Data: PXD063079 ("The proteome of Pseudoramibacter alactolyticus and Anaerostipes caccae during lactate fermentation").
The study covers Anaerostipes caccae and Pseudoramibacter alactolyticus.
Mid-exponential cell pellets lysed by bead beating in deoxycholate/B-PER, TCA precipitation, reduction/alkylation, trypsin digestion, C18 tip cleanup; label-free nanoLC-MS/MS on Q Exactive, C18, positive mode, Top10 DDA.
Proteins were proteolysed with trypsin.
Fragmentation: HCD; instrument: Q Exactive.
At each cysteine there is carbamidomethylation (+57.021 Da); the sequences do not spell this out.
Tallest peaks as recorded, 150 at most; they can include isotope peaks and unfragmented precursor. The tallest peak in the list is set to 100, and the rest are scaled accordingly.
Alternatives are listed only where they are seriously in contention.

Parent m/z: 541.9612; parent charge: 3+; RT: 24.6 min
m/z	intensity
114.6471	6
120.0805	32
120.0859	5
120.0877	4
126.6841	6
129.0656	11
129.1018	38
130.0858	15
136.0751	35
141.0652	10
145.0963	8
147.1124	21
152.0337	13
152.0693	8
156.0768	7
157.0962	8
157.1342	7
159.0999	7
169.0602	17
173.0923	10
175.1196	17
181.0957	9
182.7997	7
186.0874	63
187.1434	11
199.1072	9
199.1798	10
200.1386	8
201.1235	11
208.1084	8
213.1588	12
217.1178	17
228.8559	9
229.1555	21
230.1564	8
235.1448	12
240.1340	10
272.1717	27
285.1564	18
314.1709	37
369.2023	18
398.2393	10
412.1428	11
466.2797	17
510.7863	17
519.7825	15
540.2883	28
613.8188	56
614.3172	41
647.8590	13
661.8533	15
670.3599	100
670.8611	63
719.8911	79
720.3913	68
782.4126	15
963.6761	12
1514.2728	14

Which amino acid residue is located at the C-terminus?
Arginine, R.

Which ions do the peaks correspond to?
y1 +R 175.12; y3 +KY 466.28; y5^2 +RD 369.20; y8^2 +IND 540.29; y9^2 +F 613.82; y10^2 +L 670.36; y11^2 +V 719.89; b2 +GQ 186.09; b3 +V 285.16; b4 +L 398.24; y10-17^2 661.85; b2-17 169.06; internal-VL 213.16; imm F 120.08; imm Y 136.08; y9^2+i 614.32; y10^2+i 670.86; y11^2+i 720.39

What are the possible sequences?
GQVLFINDRDKYR - very high, 99%

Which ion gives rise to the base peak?
mz=670.3599; ion=y10^2; description=the last 10 residues (LFINDRDKYR), charge 2+

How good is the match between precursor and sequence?
Error in ppm: +5.5 (calculated m/z 541.9582).

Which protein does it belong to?
Thymidine kinase (HMP0721_0805, E6MFP4, Pseudoramibacter alactolyticus), residues 30 to 42.